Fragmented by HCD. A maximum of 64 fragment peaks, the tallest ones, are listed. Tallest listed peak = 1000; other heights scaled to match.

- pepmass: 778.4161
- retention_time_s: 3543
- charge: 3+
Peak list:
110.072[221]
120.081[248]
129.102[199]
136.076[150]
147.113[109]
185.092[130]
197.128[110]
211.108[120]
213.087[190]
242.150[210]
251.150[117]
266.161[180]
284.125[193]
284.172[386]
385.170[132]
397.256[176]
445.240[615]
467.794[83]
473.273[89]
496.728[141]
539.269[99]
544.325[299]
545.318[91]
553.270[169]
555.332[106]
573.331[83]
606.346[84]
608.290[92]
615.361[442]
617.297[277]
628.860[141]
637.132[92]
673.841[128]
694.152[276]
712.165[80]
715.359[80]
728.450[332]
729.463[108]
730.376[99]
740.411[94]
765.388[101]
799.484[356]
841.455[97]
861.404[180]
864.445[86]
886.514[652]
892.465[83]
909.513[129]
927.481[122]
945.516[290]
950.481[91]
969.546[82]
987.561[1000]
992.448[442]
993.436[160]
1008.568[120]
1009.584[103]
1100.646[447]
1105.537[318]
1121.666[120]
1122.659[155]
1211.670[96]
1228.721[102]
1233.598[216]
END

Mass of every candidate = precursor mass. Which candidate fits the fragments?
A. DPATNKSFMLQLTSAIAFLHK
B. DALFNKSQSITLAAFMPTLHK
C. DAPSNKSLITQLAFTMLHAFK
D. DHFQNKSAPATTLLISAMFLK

DPATNKSFMLQLTSAIAFLHK (A).

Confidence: almost certain, 99%
Interpreted peaks: 147.11: y1, 284.17: y2, 397.26: y3, 544.33: y4, 615.36: y5, 728.45: y6, 799.48: y7, 886.51: y8, 987.56: y9, 1100.65: y10, 213.09: b2, 284.13: b3, 385.17: b4, 861.40: b8, 992.45: b9, 496.73: b9(2+), 1105.54: b10, 553.27: b10(2+), 1233.60: b11, 617.30: b11(2+), 673.84: b12(2+), 129.10: y1-H2O, 266.16: y2-H2O, 969.55: y9-H2O, 1211.67: y11-NH3, 606.35: y11-NH3(2+), 608.29: b11-H2O(2+), 715.36: b13-H2O(2+), 185.09: a2, 242.15: internal-LQ, 251.15: internal-LH, 110.07: imm. H, 120.08: imm. F